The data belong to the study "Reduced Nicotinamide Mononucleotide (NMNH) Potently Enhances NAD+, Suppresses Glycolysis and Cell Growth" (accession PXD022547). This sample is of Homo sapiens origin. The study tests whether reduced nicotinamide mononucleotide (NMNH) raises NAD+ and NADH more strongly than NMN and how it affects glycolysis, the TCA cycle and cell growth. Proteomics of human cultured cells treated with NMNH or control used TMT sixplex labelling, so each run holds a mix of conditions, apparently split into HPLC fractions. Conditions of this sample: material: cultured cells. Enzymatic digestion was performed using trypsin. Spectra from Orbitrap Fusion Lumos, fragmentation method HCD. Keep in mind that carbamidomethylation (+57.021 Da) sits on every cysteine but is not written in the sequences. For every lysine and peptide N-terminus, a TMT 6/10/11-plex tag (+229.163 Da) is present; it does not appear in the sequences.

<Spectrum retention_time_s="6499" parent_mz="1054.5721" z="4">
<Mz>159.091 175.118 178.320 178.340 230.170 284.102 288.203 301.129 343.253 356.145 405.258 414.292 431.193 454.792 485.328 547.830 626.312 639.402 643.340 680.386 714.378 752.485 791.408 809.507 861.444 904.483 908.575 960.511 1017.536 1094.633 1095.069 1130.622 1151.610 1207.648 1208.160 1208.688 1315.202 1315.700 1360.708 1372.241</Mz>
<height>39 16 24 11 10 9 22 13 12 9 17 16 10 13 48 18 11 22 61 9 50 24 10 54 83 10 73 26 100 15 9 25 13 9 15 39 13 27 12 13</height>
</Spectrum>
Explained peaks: {"175.118": "y1", "288.203": "y2", "643.340": "y5", "714.378": "y6", "861.444": "y7", "960.511": "y8", "1017.536": "y9", "1130.622": "y10", "1360.708": "y12", "343.253": "b1", "414.292": "b2", "485.328": "b3", "639.402": "b5", "752.485": "b6", "809.507": "b7", "908.575": "b8", "1208.688": "b10", "1207.648": "b21^2+", "1315.202": "b24^2+", "626.312": "y5-NH3", "301.129": "int. WN", "356.145": "int. PEE", "431.193": "int. PAFD", "159.091": "immonium W", "230.170": "tag ion", "1208.160": "b21^2+ 13C", "1315.700": "b24^2+ 13C"}
First choice: IAAPGIGVWNPAFDVTPHDLITGGIITELGVFAPEELR, 0.99
Mods: only the fixed ones
Monoisotopic mass: 4214.2619 Da
Error: -0.6 ppm
Backbone bonds with an ion: 19 of 37
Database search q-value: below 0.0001
Source protein: Methylthioribose-1-phosphate isomerase (MRI1, Q9BV20)
Protein positions: 313-350
Neutral mass: 4214.259 Da